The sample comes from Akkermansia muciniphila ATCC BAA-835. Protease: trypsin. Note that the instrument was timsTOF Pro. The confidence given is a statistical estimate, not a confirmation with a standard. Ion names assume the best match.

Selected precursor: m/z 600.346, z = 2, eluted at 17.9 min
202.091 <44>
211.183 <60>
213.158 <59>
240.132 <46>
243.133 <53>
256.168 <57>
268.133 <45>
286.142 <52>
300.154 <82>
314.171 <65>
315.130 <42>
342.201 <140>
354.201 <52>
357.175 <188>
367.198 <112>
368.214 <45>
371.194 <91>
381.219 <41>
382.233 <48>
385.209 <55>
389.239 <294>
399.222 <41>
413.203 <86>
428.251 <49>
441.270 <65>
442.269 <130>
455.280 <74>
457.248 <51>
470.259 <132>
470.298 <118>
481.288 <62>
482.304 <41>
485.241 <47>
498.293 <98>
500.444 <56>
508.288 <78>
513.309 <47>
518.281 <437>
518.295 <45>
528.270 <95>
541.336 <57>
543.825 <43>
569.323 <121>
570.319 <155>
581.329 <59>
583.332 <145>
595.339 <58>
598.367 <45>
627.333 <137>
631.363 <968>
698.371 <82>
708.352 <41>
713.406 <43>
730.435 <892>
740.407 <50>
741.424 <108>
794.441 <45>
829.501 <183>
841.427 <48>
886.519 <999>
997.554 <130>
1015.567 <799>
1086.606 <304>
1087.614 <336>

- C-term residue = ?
  Lysine, K.

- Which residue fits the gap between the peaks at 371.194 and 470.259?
  The residue mass of valine (V) is 99.068, which matches the gap of 99.065.

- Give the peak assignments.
  - 886.519: y8+
- 631.363: y5+
- 730.435: y6+
- 1015.567: y9+
- 518.281: y4+
- 1087.614: y10+ isotope
- 1086.606: y10+
- 389.239: y3+
- 357.175: int AEGV
- 829.501: y7+
- 342.201: int VIE
- 470.259: b5+
- 997.554: y9-H2O+
- 442.269: a5+
- 569.323: b6+
- 371.194: b4+
- 508.288: y9++
- 314.171: b3+
- 441.270: int VVIE
- 213.158: int VI
- 541.336: a6+
- 385.209: int EGVV
- 243.133: int IE
- 286.142: int EGV
- 713.406: y6-NH3+

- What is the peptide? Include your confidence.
  * IAEGVVIELEK (almost certain)

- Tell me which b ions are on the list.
  b3, b4, b5 and b6.

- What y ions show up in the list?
  y3, y4, y5, y6, y7, y8, y9 and y10.

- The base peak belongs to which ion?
  m/z 886.519 represents y8+, namely the last 8 residues (GVVIELEK), charge 1+.